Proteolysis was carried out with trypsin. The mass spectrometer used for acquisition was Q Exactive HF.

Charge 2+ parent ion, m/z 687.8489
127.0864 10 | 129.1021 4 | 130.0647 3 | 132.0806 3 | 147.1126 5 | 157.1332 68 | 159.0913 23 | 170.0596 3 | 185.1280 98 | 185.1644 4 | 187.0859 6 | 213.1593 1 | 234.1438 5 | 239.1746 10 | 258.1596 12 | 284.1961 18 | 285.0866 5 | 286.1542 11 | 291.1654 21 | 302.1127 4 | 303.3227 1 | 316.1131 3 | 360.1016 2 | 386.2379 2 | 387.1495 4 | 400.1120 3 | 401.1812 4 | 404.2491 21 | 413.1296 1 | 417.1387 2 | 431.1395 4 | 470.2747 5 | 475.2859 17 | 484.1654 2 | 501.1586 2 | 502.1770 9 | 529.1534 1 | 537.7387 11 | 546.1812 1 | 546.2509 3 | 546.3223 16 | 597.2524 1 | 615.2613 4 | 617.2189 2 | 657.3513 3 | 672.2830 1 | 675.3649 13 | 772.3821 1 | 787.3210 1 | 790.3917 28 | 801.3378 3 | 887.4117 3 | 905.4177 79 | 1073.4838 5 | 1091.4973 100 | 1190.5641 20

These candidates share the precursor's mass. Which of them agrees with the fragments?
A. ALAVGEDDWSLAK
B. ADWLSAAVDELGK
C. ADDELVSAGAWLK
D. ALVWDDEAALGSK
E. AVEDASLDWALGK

Best fit: D
Count the b and y ions that match: 3 for A, 1 for B, 2 for C, 15 for D and 1 for E.

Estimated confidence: 0.99
Peak labels: 129.1021 -> y1-H2O, 147.1126 -> y1, 157.1332 -> a2, 159.0913 -> imm. W, 185.1280 -> b2, 185.1644 -> internal-LV-CO, 213.1593 -> internal-LV, 234.1438 -> y2, 258.1596 -> internal-VW-CO, 284.1961 -> b3, 286.1542 -> internal-VW, 291.1654 -> y3, 302.1127 -> internal-WD, 316.1131 -> internal-DEA, 360.1016 -> internal-DDE, 386.2379 -> y4-H2O, 387.1495 -> internal-DEAA, 401.1812 -> internal-VWD, 404.2491 -> y4, 417.1387 -> internal-WDD, 431.1395 -> internal-DDEA, 470.2747 -> b4, 475.2859 -> y5, 537.7387 -> y10-NH3^2, 546.1812 -> internal-WDDE, 546.2509 -> y10^2, 546.3223 -> y6, 657.3513 -> y7-H2O, 675.3649 -> y7, 772.3821 -> y8-H2O, 790.3917 -> y8, 887.4117 -> y9-H2O, 905.4177 -> y9, 1073.4838 -> y10-H2O, 1091.4973 -> y10, 1190.5641 -> y11